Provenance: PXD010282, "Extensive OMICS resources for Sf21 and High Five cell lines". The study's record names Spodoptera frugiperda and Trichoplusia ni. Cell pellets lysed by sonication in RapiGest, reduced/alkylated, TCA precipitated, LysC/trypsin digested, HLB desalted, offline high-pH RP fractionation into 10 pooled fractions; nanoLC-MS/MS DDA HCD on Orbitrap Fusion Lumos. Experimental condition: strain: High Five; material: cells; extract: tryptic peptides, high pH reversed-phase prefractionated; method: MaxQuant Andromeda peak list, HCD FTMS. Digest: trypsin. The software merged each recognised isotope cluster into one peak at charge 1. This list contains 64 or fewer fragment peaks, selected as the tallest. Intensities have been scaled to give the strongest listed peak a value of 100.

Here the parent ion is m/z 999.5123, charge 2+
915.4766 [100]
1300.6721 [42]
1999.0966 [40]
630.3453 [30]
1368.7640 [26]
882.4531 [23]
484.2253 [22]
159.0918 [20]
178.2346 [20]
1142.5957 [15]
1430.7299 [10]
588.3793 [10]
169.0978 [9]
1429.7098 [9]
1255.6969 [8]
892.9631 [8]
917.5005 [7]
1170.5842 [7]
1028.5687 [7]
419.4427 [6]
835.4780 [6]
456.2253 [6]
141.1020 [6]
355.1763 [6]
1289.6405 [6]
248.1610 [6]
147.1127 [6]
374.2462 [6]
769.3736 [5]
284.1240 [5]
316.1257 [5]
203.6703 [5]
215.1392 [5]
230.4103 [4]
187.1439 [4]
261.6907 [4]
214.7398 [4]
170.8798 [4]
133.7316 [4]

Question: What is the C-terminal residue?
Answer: Lysine, symbol K.

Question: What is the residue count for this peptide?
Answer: A total of 18 residues.

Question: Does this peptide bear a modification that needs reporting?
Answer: Yes; deamidation on N12.

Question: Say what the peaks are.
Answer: 147.1127 -> y1, 374.2462 -> y3, 588.3793 -> y5, 915.4766 -> y8, 1028.5687 -> y9, 1142.5957 -> y10, 1300.6721 -> y12, 1429.7098 -> y13, 215.1392 -> b2, 187.1439 -> a2, 141.1020 -> int(PA-CO), 169.0978 -> int(PA), 355.1763 -> int(PAW), 456.2253 -> int(TPAW), 159.0918 -> imm(W)

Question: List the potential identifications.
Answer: LTPAWEGTNLPN(deam)DTLNLK, probability 0.90

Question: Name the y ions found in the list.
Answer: y1, y3, y5, y8, y9, y10, y12 and y13.

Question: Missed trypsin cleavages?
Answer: Missed cleavages: none.